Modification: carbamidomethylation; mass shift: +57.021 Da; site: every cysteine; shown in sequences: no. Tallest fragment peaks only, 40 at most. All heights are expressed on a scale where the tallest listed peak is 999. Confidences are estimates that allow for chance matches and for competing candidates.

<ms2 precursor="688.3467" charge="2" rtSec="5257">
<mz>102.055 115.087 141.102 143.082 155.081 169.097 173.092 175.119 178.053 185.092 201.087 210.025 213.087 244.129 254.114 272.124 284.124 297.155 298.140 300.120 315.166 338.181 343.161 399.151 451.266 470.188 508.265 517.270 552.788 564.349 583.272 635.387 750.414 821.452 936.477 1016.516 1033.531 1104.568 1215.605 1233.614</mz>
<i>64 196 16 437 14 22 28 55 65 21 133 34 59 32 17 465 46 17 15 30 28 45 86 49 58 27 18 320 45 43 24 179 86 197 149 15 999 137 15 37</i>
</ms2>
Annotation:
ion	m/z
y1 +R	175.119
y2 +Y	338.181
y3 +L	451.266
y4 +L	564.349
y5 +A	635.387
y6 +D	750.414
y7 +A	821.452
y8 +D	936.477
y9 +P	1033.531
y9++	517.270
y10 +A	1104.568
y10++	552.788
y11 +E	1233.614
b2 +AA	143.082
b3 +E	272.124
b4 +A	343.161
y9-H2O++	508.265
y11-H2O	1215.605
b3-H2O	254.114
a2	115.087
a3	244.129
a4	315.166
int(AP-CO)	141.102
int(AP)	169.097
int(AE-CO)	173.092
int(PD-CO)	185.092
int(AE)	201.087
int(PD)	213.087
int(APD)	284.124
int(EAP)	298.140
int(PDAD)	399.151
int(PDADA)	470.188
int(PDADAL)	583.272
imm. E	102.055
Likeliest peptide: AAEAPDADALLYR, probability 99%
Mass error: +0.7 ppm | Share of listed intensity explained: 96% | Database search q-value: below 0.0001 | Taxon: Pseudomonas aeruginosa | Stretches of unproven order: none

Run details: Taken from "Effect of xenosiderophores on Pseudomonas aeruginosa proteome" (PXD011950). Sample: Pseudomonas aeruginosa PAO1. Cells lysed by sonication; protein precipitated with ammonium acetate in methanol, reduced, alkylated and digested with trypsin; nanoLC-MS/MS on an EASY-nLC 1000 with a Q Exactive Plus, label-free shotgun proteomics. Sample details: strain: PAO1; material: cell lysate; medium: iron-starvation medium. Proteolytic enzyme: trypsin.